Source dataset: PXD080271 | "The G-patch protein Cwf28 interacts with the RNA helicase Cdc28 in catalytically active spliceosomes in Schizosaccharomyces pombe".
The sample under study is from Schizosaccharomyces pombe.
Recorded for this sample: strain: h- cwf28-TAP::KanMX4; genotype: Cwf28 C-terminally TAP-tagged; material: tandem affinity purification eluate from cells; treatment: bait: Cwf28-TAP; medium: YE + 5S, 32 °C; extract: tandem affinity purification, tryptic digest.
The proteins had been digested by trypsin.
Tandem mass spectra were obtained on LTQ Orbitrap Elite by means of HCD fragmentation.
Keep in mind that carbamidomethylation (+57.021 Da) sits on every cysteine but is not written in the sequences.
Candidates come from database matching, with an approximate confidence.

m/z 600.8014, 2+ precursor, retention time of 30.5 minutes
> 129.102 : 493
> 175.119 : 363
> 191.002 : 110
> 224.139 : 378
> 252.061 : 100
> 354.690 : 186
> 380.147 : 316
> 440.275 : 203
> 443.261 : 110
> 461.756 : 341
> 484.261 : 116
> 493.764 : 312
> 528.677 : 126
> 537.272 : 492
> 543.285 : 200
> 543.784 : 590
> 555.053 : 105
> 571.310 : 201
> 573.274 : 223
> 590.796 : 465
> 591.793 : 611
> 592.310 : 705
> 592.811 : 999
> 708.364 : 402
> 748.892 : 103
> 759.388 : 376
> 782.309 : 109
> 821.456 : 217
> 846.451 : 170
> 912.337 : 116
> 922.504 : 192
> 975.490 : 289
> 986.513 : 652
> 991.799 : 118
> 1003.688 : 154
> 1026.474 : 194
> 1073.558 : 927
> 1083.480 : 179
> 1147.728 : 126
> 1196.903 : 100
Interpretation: DYTIHMHKR
Conf.: 0.99
Molecular formula: C52H81N17O14S
Monoisotopic mass: 1199.5870 Da
Precursor mass error: +1.1 ppm
Explained intensity: 28%
Bonds covered: 7 of 8
Organism: Schizosaccharomyces pombe
Stretches of unproven order: H7-K8
Labelled peaks: 175.119 -> y1; 354.690 -> y5^2; 380.147 -> b3; 440.275 -> y3; 461.756 -> y7^2; 543.285 -> y8^2; 571.310 -> y4; 591.793 -> prec-H2O^2; 708.364 -> y5; 821.456 -> y6; 922.504 -> y7; 1026.474 -> b8